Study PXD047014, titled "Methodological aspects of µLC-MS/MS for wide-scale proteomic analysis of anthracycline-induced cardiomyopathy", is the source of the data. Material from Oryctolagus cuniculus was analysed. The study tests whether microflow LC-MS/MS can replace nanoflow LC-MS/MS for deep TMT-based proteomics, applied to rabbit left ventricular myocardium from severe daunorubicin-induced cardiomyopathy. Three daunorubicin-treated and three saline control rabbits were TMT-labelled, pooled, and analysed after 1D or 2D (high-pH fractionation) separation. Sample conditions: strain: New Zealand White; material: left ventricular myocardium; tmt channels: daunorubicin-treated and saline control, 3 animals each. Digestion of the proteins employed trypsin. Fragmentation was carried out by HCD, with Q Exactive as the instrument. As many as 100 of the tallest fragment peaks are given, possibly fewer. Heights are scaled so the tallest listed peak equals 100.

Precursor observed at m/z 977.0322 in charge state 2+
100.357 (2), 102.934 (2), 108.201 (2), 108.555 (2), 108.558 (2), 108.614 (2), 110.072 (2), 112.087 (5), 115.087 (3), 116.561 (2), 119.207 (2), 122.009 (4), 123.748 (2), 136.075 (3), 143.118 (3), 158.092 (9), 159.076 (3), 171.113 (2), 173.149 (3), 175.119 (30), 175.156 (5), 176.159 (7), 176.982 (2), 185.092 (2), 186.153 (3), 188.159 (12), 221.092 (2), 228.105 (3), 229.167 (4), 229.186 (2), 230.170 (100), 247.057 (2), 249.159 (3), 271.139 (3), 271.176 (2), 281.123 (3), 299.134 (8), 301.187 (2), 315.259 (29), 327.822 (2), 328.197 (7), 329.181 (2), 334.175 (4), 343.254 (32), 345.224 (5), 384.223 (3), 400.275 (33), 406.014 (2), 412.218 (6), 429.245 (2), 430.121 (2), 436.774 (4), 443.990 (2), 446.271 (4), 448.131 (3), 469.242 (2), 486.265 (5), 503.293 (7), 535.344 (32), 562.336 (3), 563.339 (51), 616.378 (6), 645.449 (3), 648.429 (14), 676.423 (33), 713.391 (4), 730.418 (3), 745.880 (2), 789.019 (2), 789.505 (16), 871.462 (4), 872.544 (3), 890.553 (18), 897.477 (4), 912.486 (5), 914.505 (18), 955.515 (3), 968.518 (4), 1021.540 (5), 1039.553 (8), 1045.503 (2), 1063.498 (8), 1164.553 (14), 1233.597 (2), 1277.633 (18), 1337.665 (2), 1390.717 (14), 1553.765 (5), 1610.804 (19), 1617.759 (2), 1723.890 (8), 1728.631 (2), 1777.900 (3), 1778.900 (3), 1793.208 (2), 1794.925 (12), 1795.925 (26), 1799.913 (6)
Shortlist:
* [+229.1629]-LGYILTC[+45.9877]PSNLGTGLR (99%)
Modified residues: a TMT 6/10/11-plex tag on the N-terminus and methylthio (MMTS) blocking on C7 | Elemental formula: C83[13C]4H146N21[15N]O24S2 | Precursor error: +3.7 ppm | Neutral mass: 1952.050 Da | Residues the ladder does not order: P8-S9, G14-L15
Fragment assignments: imm R-NH3 (112.087), imm Y (136.075), int LG-CO (143.118), y1-NH3 (158.092), int GT (159.076), int LG (171.113), y1 (175.119), int PS (185.092), int GY (221.092), cleaved tag (230.170), int C[+45.9877]P (247.057), y2-NH3 (271.176), int PSN-H2O (281.123), int PSN (299.134), a1 (315.259), y3-NH3 (328.197), int LGTG (329.181), int GYI (334.175), b1 (343.254), y3 (345.224), b2 (400.275), int PSNL (412.218), y4-NH3 (429.245), y4 (446.271), int C[+45.9877]PSN (448.131), int PSNLG (469.242), y5-NH3 (486.265), y5 (503.293), a3 (535.344), b3 (563.339), y6 (616.378), a4 (648.429), b4 (676.423), y7-NH3 (713.391), y7 (730.418), b5 (789.505), b6-H2O (872.544), b6 (890.553), y9-NH3 (897.477), y9 (914.505), precursor-NH3²⁺ (968.518), b7-H2O (1021.540), b7 (1039.553), y10 (1063.498), y11 (1164.553), y12 (1277.633), y13 (1390.717), y15 (1610.804)